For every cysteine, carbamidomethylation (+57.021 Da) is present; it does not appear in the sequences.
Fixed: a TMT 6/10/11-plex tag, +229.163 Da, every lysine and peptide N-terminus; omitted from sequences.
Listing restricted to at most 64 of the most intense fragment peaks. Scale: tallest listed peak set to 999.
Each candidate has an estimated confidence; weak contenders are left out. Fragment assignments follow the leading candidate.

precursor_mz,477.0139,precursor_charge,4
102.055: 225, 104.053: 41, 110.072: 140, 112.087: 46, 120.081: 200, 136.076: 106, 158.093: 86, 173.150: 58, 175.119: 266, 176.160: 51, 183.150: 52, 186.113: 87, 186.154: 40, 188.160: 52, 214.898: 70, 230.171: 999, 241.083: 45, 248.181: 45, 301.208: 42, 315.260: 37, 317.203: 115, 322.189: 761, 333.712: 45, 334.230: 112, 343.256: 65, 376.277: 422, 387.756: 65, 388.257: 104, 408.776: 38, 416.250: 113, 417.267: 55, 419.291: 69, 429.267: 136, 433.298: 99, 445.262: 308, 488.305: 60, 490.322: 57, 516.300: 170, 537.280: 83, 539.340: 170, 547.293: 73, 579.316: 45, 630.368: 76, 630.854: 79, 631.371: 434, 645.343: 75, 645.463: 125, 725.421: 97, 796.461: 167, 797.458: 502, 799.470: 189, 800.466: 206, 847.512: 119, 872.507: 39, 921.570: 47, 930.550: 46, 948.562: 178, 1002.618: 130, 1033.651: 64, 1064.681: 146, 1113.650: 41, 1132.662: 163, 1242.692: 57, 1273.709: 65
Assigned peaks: 376.277 -> y1 +K; 645.463 -> y3 +IR; 387.756 -> y4^2+ +E; 1002.618 -> y6 +ID; 630.854 -> y8^2+ +EE; 317.203 -> b1 +S; 445.262 -> b2 +Q; 516.300 -> b3 +A; 645.343 -> b4 +E; 872.507 -> y5-17; 1113.650 -> y7-18; 1242.692 -> y8-18; 417.267 -> a2; 488.305 -> a3; 102.055 -> Imm-E; 112.087 -> Imm-R-17; 230.171 -> tag ion
Best match: SQAEEEIDEIRK (confidence 99%)
Modified residues: only the fixed ones
Precursor error: +0.4 ppm
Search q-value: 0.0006
Organism: Homo sapiens
Order not fixed by the main ion series: I7-D8, I10-R11

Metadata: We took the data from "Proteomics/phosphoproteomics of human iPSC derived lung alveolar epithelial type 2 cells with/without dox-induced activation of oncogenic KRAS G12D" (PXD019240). The sample originates from Homo sapiens. Sample conditions: strain: iPSC line with NKX2-1 GFP and SFTPC tdTomato reporters; material: iPSC-derived alveolar epithelial type 2 cells; genotype: doxycycline-inducible KRAS G12D in AAVS1; extract: whole proteome; tmt mix: doxycycline vs vehicle. The protein sample was treated with trypsin for digestion. Instrument | Q Exactive HF-X. The software merged each recognised isotope cluster into one peak at charge 1.